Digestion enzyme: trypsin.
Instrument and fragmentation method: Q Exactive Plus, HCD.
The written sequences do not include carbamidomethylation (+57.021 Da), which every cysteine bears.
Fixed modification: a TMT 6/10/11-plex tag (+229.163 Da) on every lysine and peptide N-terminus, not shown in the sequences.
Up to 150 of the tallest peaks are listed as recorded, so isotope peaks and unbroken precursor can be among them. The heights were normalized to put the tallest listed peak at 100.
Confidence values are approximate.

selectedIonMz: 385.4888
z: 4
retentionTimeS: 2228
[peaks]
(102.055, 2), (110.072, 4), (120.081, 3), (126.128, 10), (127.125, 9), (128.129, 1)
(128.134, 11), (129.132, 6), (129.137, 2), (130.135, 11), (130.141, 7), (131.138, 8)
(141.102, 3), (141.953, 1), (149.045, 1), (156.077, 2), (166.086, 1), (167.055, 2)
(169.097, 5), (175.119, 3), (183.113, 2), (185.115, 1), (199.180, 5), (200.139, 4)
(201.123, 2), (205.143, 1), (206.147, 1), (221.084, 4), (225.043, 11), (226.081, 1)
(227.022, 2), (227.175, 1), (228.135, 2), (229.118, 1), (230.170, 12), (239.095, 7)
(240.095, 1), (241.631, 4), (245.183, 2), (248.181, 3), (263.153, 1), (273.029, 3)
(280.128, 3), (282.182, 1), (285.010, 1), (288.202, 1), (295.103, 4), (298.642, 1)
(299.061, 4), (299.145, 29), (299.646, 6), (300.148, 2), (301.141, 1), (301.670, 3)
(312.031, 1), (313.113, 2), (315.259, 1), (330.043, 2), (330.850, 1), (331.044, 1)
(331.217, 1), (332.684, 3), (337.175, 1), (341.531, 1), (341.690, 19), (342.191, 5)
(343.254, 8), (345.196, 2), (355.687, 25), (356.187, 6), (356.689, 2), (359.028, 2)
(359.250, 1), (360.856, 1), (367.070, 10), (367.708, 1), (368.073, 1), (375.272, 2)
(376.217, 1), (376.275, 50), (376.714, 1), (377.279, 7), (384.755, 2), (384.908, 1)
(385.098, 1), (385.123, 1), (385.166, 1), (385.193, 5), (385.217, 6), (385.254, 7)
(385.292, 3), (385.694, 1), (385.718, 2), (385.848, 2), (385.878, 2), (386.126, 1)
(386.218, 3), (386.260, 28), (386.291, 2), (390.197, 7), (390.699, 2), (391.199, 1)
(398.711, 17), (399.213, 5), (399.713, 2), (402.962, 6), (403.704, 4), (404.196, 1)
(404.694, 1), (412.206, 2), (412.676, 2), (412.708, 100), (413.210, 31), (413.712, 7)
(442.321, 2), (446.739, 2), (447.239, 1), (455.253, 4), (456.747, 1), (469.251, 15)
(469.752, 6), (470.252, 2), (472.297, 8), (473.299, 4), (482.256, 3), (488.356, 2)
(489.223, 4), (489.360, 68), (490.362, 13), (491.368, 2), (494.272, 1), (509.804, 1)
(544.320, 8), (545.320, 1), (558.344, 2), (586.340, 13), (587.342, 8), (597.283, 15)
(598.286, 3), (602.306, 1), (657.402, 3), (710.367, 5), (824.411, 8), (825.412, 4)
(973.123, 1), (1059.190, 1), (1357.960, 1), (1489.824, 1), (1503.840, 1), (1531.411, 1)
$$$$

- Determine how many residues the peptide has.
  It has 9 residues.

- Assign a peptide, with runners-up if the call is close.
  DHDINLILK [secure]

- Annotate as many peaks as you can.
  376.275 -> y1 | 489.360 -> y2 | 245.183 -> y2^2+ | 345.196 -> b1 | 482.256 -> b2 | 241.631 -> b2^2+ | 597.283 -> b3 | 299.145 -> b3^2+ | 710.367 -> b4 | 355.687 -> b4^2+ | 824.411 -> b5 | 412.708 -> b5^2+ | 469.251 -> b6^2+ | 359.250 -> y1-17 | 403.704 -> b5-18^2+ | 404.196 -> b5-17^2+ | 199.180 -> int. LI-28 | 200.139 -> int. IN-28 | 201.123 -> int. DI-28 | 227.175 -> int. LI | 228.135 -> int. IN | 229.118 -> int. DI | 110.072 -> imm H | 230.170 -> tag ion | 126.128 -> reporter | 127.125 -> reporter | 128.129 -> reporter | 128.134 -> reporter | 129.132 -> reporter | 129.137 -> reporter | 130.135 -> reporter | 130.141 -> reporter | 131.138 -> reporter | 299.646 -> b3^2+ isotope | 300.148 -> b3^2+ 2nd isotope | 356.187 -> b4^2+ isotope | 356.689 -> b4^2+ 2nd isotope | 377.279 -> y1 isotope | 404.694 -> b5-17^2+ isotope | 413.210 -> b5^2+ isotope | 413.712 -> b5^2+ 2nd isotope | 469.752 -> b6^2+ isotope | 470.252 -> b6^2+ 2nd isotope | 490.362 -> y2 isotope | 491.368 -> y2 2nd isotope | 598.286 -> b3 isotope | 825.412 -> b5 isotope

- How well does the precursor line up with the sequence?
  The error is +1.8 ppm, given a calculated m/z of 385.4881.

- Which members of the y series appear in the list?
  y1 and y2.